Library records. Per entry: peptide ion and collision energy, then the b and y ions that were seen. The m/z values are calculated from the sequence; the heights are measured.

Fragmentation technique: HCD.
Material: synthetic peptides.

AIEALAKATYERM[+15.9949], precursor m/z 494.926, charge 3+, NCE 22
166.053 / 7 = y(1)
185.128 / 17 = b(2)
314.171 / 4 = b(3)
385.208 / 3 = b(4)
451.197 / 1 = y(3)
457.724 / 2 = y(7)^2
493.242 / 7 = y(8)^2
549.784 / 9 = y(9)^2
585.303 / 22 = y(10)^2
614.260 / 2 = y(4)
649.824 / 100 = y(11)^2
659.362 / 1 = b(12)^2
706.366 / 2 = y(12)^2
715.308 / 2 = y(5)
786.345 / 3 = y(6)

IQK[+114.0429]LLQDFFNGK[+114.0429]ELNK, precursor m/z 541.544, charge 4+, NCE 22
147.113 / 7 = y(1)
242.150 / 30 = b(2)
242.648 / 3 = b(3)^2
261.156 / 13 = y(2)
299.190 / 11 = b(4)^2
355.732 / 43 = b(5)^2
373.214 / 3 = y(5)^2
374.240 / 9 = y(3)
401.725 / 7 = y(6)^2
419.761 / 29 = b(6)^2
458.746 / 9 = y(7)^2
477.274 / 12 = b(7)^2
484.288 / 9 = b(3)
485.241 / 19 = y(11)^3
503.282 / 20 = y(4)
522.935 / 16 = y(12)^3
532.280 / 27 = y(8)^2
550.809 / 7 = b(8)^2
554.298 / 6 = b(12)^3
560.630 / 4 = y(13)^3
597.372 / 31 = b(4)
605.814 / 25 = y(9)^2
624.343 / 4 = b(9)^2
635.007 / 2 = b(14)^3
641.343 / 71 = y(14)^3
663.328 / 100 = y(10)^2
673.022 / 6 = b(15)^3
681.364 / 5 = b(10)^2
684.029 / 42 = y(15)^3
710.456 / 18 = b(5)
727.357 / 83 = y(11)^2
745.420 / 4 = y(5)
783.899 / 17 = y(12)^2
802.442 / 12 = y(6)
838.515 / 2 = b(6)
840.441 / 4 = y(13)^2
895.465 / 4 = b(13)^2
916.485 / 12 = y(7)
1063.553 / 5 = y(8)

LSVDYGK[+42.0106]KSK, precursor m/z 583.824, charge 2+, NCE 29
147.113 / 10 = y(1)
201.123 / 41 = b(2)
234.145 / 14 = y(2)
300.192 / 1 = b(3)
362.240 / 10 = y(3)
376.719 / 19 = y(6)^2
415.219 / 17 = b(4)
434.232 / 23 = y(7)^2
483.766 / 79 = y(8)^2
527.282 / 100 = y(9)^2
532.345 / 5 = y(4)
578.282 / 1 = b(5)
589.367 / 43 = y(5)
752.430 / 59 = y(6)
805.409 / 1 = b(7)
867.457 / 100 = y(7)
966.525 / 49 = y(8)
1020.536 / 4 = b(9)
1053.557 / 36 = y(9)

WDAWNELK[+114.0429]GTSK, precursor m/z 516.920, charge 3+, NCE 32
147.113 / 14 = y(1)
234.145 / 21 = y(2)
302.114 / 14 = b(2)
317.680 / 7 = y(5)^2
335.193 / 10 = y(3)
373.151 / 18 = b(3)
392.214 / 85 = y(4)
495.764 / 4 = y(8)^2
559.230 / 6 = b(4)
588.804 / 6 = y(9)^2
624.323 / 4 = y(10)^2
634.352 / 100 = y(5)
681.836 / 6 = y(11)^2
747.436 / 46 = y(6)
802.315 / 7 = b(6)
876.479 / 23 = y(7)
990.521 / 30 = y(8)

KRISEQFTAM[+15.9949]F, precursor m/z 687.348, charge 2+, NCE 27
166.086 / 19 = y(1)
285.203 / 6 = b(2)
313.122 / 81 = y(2)
384.159 / 21 = y(3)
398.287 / 3 = b(3)
445.248 / 6 = b(7)^2
485.206 / 7 = y(4)
495.772 / 12 = b(8)^2
531.291 / 63 = b(9)^2
604.808 / 72 = b(10)^2
614.362 / 15 = b(5)
632.275 / 4 = y(5)
742.421 / 30 = b(6)
889.489 / 43 = b(7)
990.537 / 37 = b(8)
1061.574 / 100 = b(9)
1208.609 / 9 = b(10)

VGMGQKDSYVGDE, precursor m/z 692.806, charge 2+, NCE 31
148.060 / 100 = y(1)
157.097 / 12 = b(2)
263.087 / 61 = y(2)
288.138 / 5 = b(3)
320.109 / 44 = y(3)
345.159 / 3 = b(4)
419.177 / 25 = y(4)
473.218 / 12 = b(5)
483.721 / 5 = b(9)^2
533.255 / 3 = b(10)^2
582.241 / 2 = y(5)
601.313 / 9 = b(6)
614.761 / 2 = y(11)^2
619.280 / 8 = b(12)^2
716.340 / 9 = b(7)
803.372 / 17 = b(8)
912.395 / 9 = y(8)
966.435 / 66 = b(9)
1040.453 / 2 = y(9)
1065.503 / 40 = b(10)
1097.475 / 14 = y(10)
1122.525 / 10 = b(11)
1228.515 / 3 = y(11)
1237.552 / 8 = b(12)
1285.536 / 7 = y(12)

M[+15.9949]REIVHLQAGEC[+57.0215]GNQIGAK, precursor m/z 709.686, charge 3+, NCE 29
147.113 / 5 = y(1)
218.150 / 7 = y(2)
275.171 / 30 = y(3)
388.255 / 7 = y(4)
391.703 / 100 = b(6)^2
448.245 / 54 = b(7)^2
512.274 / 91 = b(8)^2
546.270 / 6 = b(4)
547.792 / 54 = b(9)^2
576.303 / 16 = b(10)^2
616.788 / 7 = y(12)^2
640.824 / 20 = b(11)^2
645.339 / 45 = b(5)
673.330 / 16 = y(13)^2
687.378 / 10 = y(7)
720.840 / 20 = b(12)^2
741.860 / 17 = y(14)^2
749.350 / 8 = b(13)^2
782.398 / 40 = b(6)
806.372 / 21 = b(14)^2
847.409 / 26 = y(8)
870.401 / 46 = b(15)^2
895.482 / 19 = b(7)
926.943 / 9 = b(16)^2
976.452 / 13 = y(9)
990.973 / 16 = b(18)^2
1033.473 / 60 = y(10)
1104.510 / 83 = y(11)
1232.569 / 39 = y(12)
1345.653 / 8 = y(13)

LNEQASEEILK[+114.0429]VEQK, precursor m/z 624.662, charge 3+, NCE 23
147.113 / 17 = y(1)
228.134 / 70 = b(2)
275.171 / 18 = y(2)
357.177 / 28 = b(3)
373.214 / 15 = y(5)^2
404.214 / 24 = y(3)
429.756 / 30 = y(6)^2
485.235 / 11 = b(4)
486.298 / 15 = y(7)^2
503.282 / 41 = y(4)
550.819 / 6 = y(8)^2
556.273 / 10 = b(5)
615.340 / 8 = y(9)^2
643.305 / 4 = b(6)
658.856 / 30 = y(10)^2
685.352 / 9 = b(11)^2
694.375 / 59 = y(11)^2
734.886 / 2 = b(12)^2
745.420 / 48 = y(5)
758.404 / 33 = y(12)^2
772.347 / 5 = b(7)
799.407 / 3 = b(13)^2
822.926 / 100 = y(13)^2
858.504 / 35 = y(6)
863.436 / 5 = b(14)^2
879.947 / 53 = y(14)^2
901.390 / 22 = b(8)
971.588 / 8 = y(7)
1014.474 / 12 = b(9)
1100.631 / 4 = y(8)
1127.558 / 5 = b(10)
1229.674 / 2 = y(9)
1316.706 / 3 = y(10)
1387.743 / 2 = y(11)

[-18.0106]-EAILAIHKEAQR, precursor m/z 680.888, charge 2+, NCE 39
175.119 / 27 = y(1)
183.076 / 3 = b(2)
296.160 / 31 = b(3)
303.178 / 5 = y(2)
374.215 / 30 = y(3)
384.709 / 49 = y(6)^2
409.245 / 77 = b(4)
441.251 / 9 = y(7)^2
476.770 / 10 = y(8)^2
480.282 / 29 = b(5)
503.257 / 39 = y(4)
533.312 / 8 = y(9)^2
593.366 / 1 = b(6)
631.352 / 76 = y(5)
730.425 / 3 = b(7)
768.411 / 100 = y(6)
858.520 / 2 = b(8)
881.495 / 48 = y(7)
952.532 / 48 = y(8)
987.562 / 2 = b(9)
1058.599 / 1 = b(10)
1065.616 / 15 = y(9)